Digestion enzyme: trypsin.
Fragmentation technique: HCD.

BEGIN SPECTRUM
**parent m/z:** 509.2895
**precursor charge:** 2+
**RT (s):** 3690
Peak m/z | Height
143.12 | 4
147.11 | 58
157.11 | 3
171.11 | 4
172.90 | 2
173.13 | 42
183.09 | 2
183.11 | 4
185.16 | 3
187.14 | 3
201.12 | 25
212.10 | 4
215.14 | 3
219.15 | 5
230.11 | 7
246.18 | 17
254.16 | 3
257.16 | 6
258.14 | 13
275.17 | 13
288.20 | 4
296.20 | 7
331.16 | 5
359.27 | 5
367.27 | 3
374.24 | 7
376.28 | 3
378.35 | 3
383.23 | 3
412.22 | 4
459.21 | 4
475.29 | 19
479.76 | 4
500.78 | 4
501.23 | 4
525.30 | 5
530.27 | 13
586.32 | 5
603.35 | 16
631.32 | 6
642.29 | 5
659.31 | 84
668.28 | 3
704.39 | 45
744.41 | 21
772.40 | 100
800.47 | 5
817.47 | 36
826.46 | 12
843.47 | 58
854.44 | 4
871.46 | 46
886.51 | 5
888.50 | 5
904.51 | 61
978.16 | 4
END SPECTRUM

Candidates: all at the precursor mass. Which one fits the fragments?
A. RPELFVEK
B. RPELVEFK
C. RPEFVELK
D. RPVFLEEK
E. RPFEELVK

Result: E, RPFEELVK.

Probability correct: 99%
Ion assignments: y1 147.11, y2 246.18, b2 254.16, y3 359.27, precursor-NH3^2+ 500.78, b4 530.27, a5 631.32, b5-NH3 642.29, b5 659.31, a6 744.41, b6 772.40, y7-H2O 843.47, b7-NH3 854.44, b7 871.46
Probable second peptide in the scan: ISLTQTVQK (2+), giving b2 201.12, y2 275.17, y3 374.24, y4 475.29, y5 603.35, y6 704.39, y7 817.47, y8 904.51